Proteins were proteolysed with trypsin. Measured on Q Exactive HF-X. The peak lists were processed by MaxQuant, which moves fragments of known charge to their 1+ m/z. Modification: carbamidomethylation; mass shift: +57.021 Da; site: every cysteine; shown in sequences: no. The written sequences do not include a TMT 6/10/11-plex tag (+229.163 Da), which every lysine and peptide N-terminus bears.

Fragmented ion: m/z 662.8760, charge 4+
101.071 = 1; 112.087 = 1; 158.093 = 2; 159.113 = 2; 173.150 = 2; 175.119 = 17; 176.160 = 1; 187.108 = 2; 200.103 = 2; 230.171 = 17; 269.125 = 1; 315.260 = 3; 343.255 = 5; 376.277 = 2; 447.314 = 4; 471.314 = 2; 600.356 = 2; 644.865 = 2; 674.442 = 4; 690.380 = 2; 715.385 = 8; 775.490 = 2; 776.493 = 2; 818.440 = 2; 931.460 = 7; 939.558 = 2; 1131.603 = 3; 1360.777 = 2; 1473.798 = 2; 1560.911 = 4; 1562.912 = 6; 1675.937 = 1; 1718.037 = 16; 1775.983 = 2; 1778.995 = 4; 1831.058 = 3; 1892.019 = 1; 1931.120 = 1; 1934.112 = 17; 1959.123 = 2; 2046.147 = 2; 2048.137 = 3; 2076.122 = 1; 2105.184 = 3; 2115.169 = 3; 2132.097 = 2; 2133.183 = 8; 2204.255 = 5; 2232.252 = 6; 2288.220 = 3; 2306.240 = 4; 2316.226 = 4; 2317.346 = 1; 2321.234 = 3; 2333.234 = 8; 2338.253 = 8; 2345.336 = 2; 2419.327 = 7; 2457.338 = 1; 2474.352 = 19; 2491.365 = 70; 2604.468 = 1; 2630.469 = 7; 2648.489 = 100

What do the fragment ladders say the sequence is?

Precursor neutral mass is 2647.475 Da (m/z 662.8760, charge state 4+).

The y series is read from the C-terminus and starts from water plus a proton (19.018):
y1 175.119: +156.101 = R
y? 690.380: +515.261 = a stretch that the mass alone does not identify
y? 818.440: +128.060 = Q
y? 1360.777: +542.337 = a stretch that the mass alone does not identify
y? 1718.037: +357.260 = K(+229.16)
y? 1934.112: +216.075 = possibly D + T, or E + S
y? 2306.240: +372.128 = a stretch that the mass alone does not identify
From the end of the y ladder to the whole peptide (MH+): 342.24 = L/I with the terminal +229.16

Stepping through the b ions from the N-terminus, beginning from a proton (1.007):
b1 343.255: +342.248 = L/I with the terminal +229.16
b2 471.314: +128.059 = Q
b3 600.356: +129.042 = E
b4 715.385: +115.029 = D
b6 931.460: +216.075 = possibly D + T, or E + S
b? 1473.798: +542.338 = a stretch that the mass alone does not identify
b? 1831.058: +357.260 = K(+229.16)
b? 1959.123: +128.065 = Q
b? 2046.147: +87.024 = S
b? 2133.183: +87.036 = S
b? 2232.252: +99.069 = V
b? 2345.336: +113.084 = L/I
Between the last b ion and the whole peptide (MH+ - H2O): 285.14 = possibly E + R, or V + W

Given the precursor mass, the b ion at 1473.798 and the y ion at 1360.777 break bonds that are 185.09 apart: possibly A + N, or G + Q
Given the precursor mass, the b ion at 2345.336 and the y ion at 175.119 break bonds that are 129.03 apart: E

Sequence with mass gaps: LQED[216.075 Da]K[185.09 Da]KQSSVLER. Each L may be isoleucine.

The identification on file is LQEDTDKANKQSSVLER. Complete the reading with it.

216.075 = TD (calculated 216.075)
185.09 = AN (calculated 185.080)
Peptide mass: 2647.475 Da (calculated).

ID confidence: 99%
Peaks accounted for:
p: 2648.489
y13: 1934.112
intact tag: 230.171
y1: 175.119
y11: 1718.037
b4: 715.385
b13: 2133.183
b6: 931.460
b14: 2232.252
a14: 2204.255
b1: 343.255
y16: 2306.240
a13: 2105.184
y16-H2O: 2288.220
b10: 1831.058
a1: 315.260
b13-H2O: 2115.169
y10: 1360.777
b2: 471.314
b15: 2345.336
b12: 2046.147
b11: 1959.123
y6: 690.380
b7++: 644.865
b3: 600.356
y7: 818.440
y1-NH3: 158.093
b9: 1473.798
immonium R-NH3: 112.087
immonium Q: 101.071
b16-NH3: 2457.338
a15: 2317.346
a11: 1931.120